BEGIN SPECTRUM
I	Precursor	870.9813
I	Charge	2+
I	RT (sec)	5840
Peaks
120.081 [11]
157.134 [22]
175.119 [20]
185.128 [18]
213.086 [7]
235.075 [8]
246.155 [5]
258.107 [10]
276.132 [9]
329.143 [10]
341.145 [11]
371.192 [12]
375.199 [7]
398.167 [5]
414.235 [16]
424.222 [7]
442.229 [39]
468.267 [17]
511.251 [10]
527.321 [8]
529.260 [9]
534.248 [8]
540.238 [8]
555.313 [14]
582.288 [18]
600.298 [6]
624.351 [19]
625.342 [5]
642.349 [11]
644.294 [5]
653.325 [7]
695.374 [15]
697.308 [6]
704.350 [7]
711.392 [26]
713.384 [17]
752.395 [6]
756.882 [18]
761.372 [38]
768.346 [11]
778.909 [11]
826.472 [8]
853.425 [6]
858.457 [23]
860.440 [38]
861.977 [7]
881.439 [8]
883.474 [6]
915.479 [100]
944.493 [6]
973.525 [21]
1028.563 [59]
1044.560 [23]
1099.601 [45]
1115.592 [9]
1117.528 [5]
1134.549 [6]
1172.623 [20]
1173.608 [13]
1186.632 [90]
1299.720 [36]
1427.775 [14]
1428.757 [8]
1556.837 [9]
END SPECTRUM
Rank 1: AIEGALSALGFSGVGHVR (90%)
Formula: C77H125N23O23; Precursor error: +9.3 ppm; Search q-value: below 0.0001; Precursor neutral mass: 1739.948 Da
Explained peaks:
mz,ion
175.119,y1
468.267,y4
624.351,y6
711.392,y7
858.457,y8
915.479,y9
1028.563,y10
1099.601,y11
1186.632,y12
1299.720,y13
1427.775,y15
778.909,y16++
185.128,b2
371.192,b4
442.229,b5
555.313,b6
642.349,b7
713.384,b8
826.472,b9
424.222,b5-H2O
695.374,b8-H2O
157.134,a2
414.235,a5
527.321,a6
861.977,prec-H2O++
258.107,int. EGA
120.081,immonium F
Probably mixed in: LDPDQGAAIVGGIAAGC[Carbamidomethyl]R (2+), giving y5 534.248, y7 704.350, y8 761.372, y9 860.440, b9 881.439, y10 973.525, y11 1044.560, y12 1115.592, y13 1172.623

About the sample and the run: Proteins were subjected to digestion with trypsin. Data were collected with HCD fragmentation on Orbitrap Exploris 480.